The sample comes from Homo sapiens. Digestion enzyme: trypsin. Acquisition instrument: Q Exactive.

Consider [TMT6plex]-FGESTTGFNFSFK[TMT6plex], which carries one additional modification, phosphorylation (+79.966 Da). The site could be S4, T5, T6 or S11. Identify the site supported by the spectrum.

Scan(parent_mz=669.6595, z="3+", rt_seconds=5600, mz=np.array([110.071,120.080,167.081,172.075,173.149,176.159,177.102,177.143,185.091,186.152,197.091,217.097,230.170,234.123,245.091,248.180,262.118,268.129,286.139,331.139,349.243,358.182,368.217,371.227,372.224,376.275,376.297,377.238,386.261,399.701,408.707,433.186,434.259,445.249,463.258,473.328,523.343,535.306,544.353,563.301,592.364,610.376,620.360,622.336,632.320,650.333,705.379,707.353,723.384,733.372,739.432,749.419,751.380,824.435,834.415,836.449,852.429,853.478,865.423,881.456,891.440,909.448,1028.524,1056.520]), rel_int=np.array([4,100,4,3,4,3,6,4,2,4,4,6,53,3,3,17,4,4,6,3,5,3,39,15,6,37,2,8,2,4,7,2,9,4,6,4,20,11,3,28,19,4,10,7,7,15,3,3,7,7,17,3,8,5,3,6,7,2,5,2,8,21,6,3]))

It is S11, and not T6, that fits b6 at 852.429, b7 at 909.448 and b8 at 1056.520. b5 at 751.380, b6 at 852.429 and b7 at 909.448: consistent with S11, not with T5. For b4 at 650.333, b5 at 751.380 and b7 at 909.448, S11 gives a match and placement on S4 gives none. Result: site S11, [TMT6plex]-FGESTTGFNFS[Phospho]FK[TMT6plex].

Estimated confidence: firm
What each peak is:
mz,ion
120.080,imm F
230.170,intact tag
376.275,y1
563.301,b3
909.448,b7
523.343,y2
592.364,y3-98
739.432,y4-98
650.333,b4
535.306,a3
434.259,b2
377.238,b1
891.440,b7-18
751.380,b5
852.429,b6
733.372,b5-18
723.384,a5
632.320,b4-18
622.336,a4
1028.524,a8
824.435,a6
349.243,a1
262.118,int(FN)
834.415,b6-18
234.123,int(FN-28)
1056.520,b8
881.456,a7
853.478,y5-98